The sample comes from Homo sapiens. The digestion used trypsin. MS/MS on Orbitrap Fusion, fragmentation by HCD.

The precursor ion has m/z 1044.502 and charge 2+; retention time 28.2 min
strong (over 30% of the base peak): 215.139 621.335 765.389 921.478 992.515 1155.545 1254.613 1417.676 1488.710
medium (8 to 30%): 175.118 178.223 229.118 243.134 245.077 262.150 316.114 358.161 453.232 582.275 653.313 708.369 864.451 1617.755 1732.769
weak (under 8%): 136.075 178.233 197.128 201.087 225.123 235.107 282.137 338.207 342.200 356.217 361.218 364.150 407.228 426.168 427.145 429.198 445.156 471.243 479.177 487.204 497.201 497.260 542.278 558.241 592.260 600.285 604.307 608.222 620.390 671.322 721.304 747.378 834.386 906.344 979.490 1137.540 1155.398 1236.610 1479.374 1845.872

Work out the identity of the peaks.
  175.118 y1 +R
  262.150 y2 +S
  361.218 y3 +V
  621.335 y5 +PY
  708.369 y6 +S
  765.389 y7 +G
  864.451 y8 +V
  921.478 y9 +G
  992.515 y10 +A
  1155.545 y11 +M[Dioxidation]
  1254.613 y12 +V
  1417.676 y13 +Y
  1488.710 y14 +A
  1617.755 y15 +E
  1732.769 y16 +D
  1845.872 y17 +L
  243.134 b2 +EI
  356.217 b3 +L
  471.243 b4 +D
  600.285 b5 +E
  671.322 b6 +A
  834.386 b7 +Y
  604.307 y5-NH3
  747.378 y7-H2O
  1137.540 y11-H2O
  1236.610 y12-H2O
  225.123 b2-H2O
  338.207 b3-H2O
  453.232 b4-H2O
  582.275 b5-H2O
  653.313 b6-H2O
  215.139 a2
  201.087 internal EA
  229.118 internal LD
  235.107 internal AY
  245.077 internal DE
  316.114 internal DEA
  342.200 internal ILD
  358.161 internal LDE
  364.150 internal EAY
  426.168 internal YVM[Dioxidation]
  429.198 internal LDEA
  479.177 internal DEAY
  136.075 imm Y

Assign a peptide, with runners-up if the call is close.
EILDEAYVM[Dioxidation]AGVGSPYVSR
Confidence: 90%

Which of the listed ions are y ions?
y1, y2, y3, y5, y6, y7, y8, y9, y10, y11, y12, y13, y14, y15, y16 and y17.